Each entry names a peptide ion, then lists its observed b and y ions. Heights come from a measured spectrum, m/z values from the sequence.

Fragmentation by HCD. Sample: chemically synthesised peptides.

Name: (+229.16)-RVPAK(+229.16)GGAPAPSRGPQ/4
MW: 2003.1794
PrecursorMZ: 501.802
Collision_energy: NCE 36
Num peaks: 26
147.076 2 y1
193.639 6 b1(2+)
243.174 1 b2(2+)
244.129 7 y2
301.151 4 y3
321.172 35 y6(2+)
337.567 2 b5(3+)
375.582 9 b7(3+)
386.271 4 b1
399.261 26 b8(3+)
405.217 9 y8(2+)
431.612 45 b9(3+)
455.291 68 b10(3+)
457.252 4 y4
516.652 7 b12(3+)
544.284 16 y5
562.869 14 b7(2+)
568.686 3 b13(3+)
587.693 4 b14(3+)
598.387 50 b8(2+)
641.337 100 y6
646.914 4 b9(2+)
682.432 23 b10(2+)
712.374 16 y7
760.431 4 y14(2+)
809.426 18 y8

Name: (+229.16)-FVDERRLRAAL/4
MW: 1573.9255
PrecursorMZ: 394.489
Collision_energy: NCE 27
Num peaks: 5
285.859 5 y7(3+)
328.874 100 y8(3+)
377.239 3 b1
481.951 1 b10(3+)
591.334 28 b3

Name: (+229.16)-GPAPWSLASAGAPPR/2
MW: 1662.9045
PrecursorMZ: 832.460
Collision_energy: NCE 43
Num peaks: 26
175.119 40 y1
272.172 14 y2
287.192 100 b1
369.224 64 y3
384.244 32 b2
440.262 13 y4
455.282 91 b3
497.283 16 y5
552.334 4 b4
568.320 16 y6
655.352 16 y7
726.389 17 y8
738.414 17 b5
825.446 27 b6
839.473 10 y9
926.505 18 y10
938.530 12 b7
1009.567 8 b8
1096.599 5 b9
1112.585 8 y11
1167.636 3 b10
1209.637 21 y12
1224.657 6 b11
1280.675 4 y13
1295.695 1 b12
1377.727 5 y14

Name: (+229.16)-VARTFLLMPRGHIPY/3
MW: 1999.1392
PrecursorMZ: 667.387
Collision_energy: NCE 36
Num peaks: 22
182.081 5 y1
278.692 6 b3(2+)
279.134 100 y2
329.239 3 b1
392.218 2 y3
400.276 3 b2
402.750 2 b5(2+)
459.292 4 b6(2+)
515.834 5 b7(2+)
556.377 1 b3
581.354 9 b8(2+)
629.881 1 b9(2+)
707.931 3 b10(2+)
736.442 3 b11(2+)
804.493 3 b5
804.972 19 b12(2+)
836.461 1 y14(2+)
861.514 7 b13(2+)
970.493 2 y8
1030.661 1 b7
1083.577 2 y9
1161.702 3 b8

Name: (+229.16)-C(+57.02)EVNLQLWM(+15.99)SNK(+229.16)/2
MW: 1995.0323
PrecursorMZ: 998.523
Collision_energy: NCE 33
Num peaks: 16
376.276 57 y1
390.201 40 b1
490.319 33 y2
519.243 81 b2
577.351 59 y3
618.312 59 b3
724.386 22 y4
732.355 70 b4
845.439 58 b5
910.465 36 y5
973.497 100 b6
1023.549 16 y6
1086.582 72 b7
1151.608 11 y7
1272.661 24 b8
1378.735 8 y9

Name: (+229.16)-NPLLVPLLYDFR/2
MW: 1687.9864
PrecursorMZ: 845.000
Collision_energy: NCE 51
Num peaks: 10
175.119 58 y1
322.187 100 y2
344.213 95 b1
437.214 2 y3
441.266 41 b2
554.350 54 b3
667.434 31 b4
713.362 2 y5
766.502 9 b5
923.499 4 y7

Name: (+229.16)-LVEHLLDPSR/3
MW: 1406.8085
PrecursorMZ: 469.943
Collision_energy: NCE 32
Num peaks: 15
175.119 9 y1
343.254 5 b1
354.716 85 b4(2+)
359.204 100 y3
411.258 15 b5(2+)
419.233 4 y7(2+)
442.323 11 b2
467.800 2 b6(2+)
474.231 15 y4
525.313 17 b7(2+)
571.365 80 b3
587.315 38 y5
700.399 21 y6
708.424 28 b4
837.458 1 y7

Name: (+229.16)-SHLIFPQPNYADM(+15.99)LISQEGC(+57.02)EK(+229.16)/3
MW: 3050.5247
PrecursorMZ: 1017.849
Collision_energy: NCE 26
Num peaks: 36
376.276 23 y1
414.252 3 b5(2+)
454.261 7 b2
490.239 3 y6(2+)
505.318 8 y2
526.808 9 b7(2+)
533.755 4 y7(2+)
567.345 12 b3
590.297 6 y8(2+)
632.356 9 b9(2+)
646.840 4 y9(2+)
665.349 9 y3
680.429 42 b4
713.888 20 b10(2+)
722.370 56 y4
749.406 12 b11(2+)
806.920 27 b12(2+)
827.498 57 b5
851.413 36 y5
880.437 57 b13(2+)
894.921 3 y13(2+)
936.979 63 b14(2+)
979.472 30 y6
993.521 41 b15(2+)
1000.469 24 y15(2+)
1037.037 10 b16(2+)
1052.609 43 b7
1066.504 100 y7
1101.067 6 b17(2+)
1113.024 12 y17(2+)
1165.588 13 b18(2+)
1179.588 27 y8
1186.559 7 y18(2+)
1263.705 5 b9
1292.672 7 y9
1426.768 4 b10

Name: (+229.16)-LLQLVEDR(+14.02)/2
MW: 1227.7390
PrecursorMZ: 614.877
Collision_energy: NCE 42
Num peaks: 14
189.135 100 y1
304.162 37 y2
343.254 37 b1
433.204 2 y3
456.338 17 b2
532.273 3 y4
584.397 27 b3
645.357 4 y5
697.481 14 b4
773.415 3 y6
796.549 4 b5
886.499 7 y7
925.592 2 b6
1040.619 3 b7

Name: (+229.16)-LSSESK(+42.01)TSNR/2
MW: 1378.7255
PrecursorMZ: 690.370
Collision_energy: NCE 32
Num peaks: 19
175.119 69 y1
289.162 9 y2
343.254 86 b1
376.194 11 y3
430.286 34 b2
477.242 12 y4
502.777 12 b7(2+)
517.318 14 b3
646.361 52 b4
647.347 15 y5
733.393 21 b5
734.379 55 y6
863.422 12 y7
903.498 36 b6
950.454 24 y8
1004.546 25 b7
1037.486 100 y9
1091.578 11 b8
1205.621 26 b9

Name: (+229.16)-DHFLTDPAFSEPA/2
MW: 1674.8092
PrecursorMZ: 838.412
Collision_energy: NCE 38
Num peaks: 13
187.108 100 y2
345.197 48 b1
479.745 70 b6(2+)
482.256 68 b2
528.272 11 b7(2+)
563.790 5 b8(2+)
629.324 52 b3
742.409 25 b4
843.456 8 b5
958.483 54 b6
1055.536 2 b7
1126.573 4 b8
1273.641 2 b9

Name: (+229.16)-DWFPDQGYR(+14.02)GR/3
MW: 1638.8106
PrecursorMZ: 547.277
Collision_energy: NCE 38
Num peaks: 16
175.119 6 y1
232.140 5 y2
311.675 3 y5(2+)
345.197 23 b1
375.704 100 y6(2+)
433.217 1 y7(2+)
481.744 10 y8(2+)
531.276 26 b2
555.278 5 y9(2+)
622.342 1 y5
648.318 13 y10(2+)
678.345 22 b3
733.357 4 b10(2+)
750.401 2 y6
890.425 14 b5
962.480 2 y8

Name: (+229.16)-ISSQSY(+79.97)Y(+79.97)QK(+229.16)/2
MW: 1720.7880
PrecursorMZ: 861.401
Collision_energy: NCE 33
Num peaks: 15
343.254 100 b1
376.276 62 y1
430.286 41 b2
504.334 15 y2
517.318 28 b3
645.377 34 b4
732.409 10 b5
747.364 13 y3
975.439 6 b6
990.394 9 y4
1077.426 29 y5
1218.468 9 b7
1292.516 17 y7
1346.527 14 b8
1379.548 46 y8